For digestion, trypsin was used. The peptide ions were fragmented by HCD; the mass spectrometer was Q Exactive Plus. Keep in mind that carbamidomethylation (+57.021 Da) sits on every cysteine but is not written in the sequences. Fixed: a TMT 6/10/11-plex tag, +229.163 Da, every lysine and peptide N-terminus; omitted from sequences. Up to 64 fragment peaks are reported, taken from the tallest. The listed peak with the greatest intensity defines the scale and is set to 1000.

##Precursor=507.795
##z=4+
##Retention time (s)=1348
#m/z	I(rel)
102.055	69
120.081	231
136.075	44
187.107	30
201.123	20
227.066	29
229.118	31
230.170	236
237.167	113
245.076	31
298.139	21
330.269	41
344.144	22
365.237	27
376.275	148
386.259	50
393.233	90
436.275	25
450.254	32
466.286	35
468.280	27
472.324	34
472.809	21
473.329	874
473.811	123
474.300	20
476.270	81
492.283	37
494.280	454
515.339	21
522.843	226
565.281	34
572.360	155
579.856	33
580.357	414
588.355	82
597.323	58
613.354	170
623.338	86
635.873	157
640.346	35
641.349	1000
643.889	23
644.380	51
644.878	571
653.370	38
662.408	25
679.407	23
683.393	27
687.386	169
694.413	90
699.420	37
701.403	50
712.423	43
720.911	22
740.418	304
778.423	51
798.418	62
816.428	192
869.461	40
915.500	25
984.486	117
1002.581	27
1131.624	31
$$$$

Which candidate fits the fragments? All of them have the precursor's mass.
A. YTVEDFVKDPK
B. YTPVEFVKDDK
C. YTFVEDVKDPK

The answer is YTFVEDVKDPK, option C.

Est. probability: 99%
Marked peaks: immonium E (102.055), immonium F (120.081), immonium Y (136.075), int(VE-CO) (201.123), int(ED-H2O) (227.066), int(VE) (229.118), whole tag (230.170), y2++ (237.167), int(ED) (245.076), int(VED) (344.144), a1 (365.237), y1 (376.275), b1 (393.233), a2 (466.286), y2 (473.329), b2-H2O (476.270), b2 (494.280), y5++ (522.843), int(DVK) (572.360), y6++ (580.357), y3 (588.355), a3 (613.354), b3-H2O (623.338), y7-H2O++ (635.873), b3 (641.349), y7++ (644.878), int(DVKD) (687.386), y8++ (694.413), int(EDVK) (701.403), a4 (712.423), b8++ (720.911), b4 (740.418), b9++ (778.423), b5 (869.461), b6 (984.486)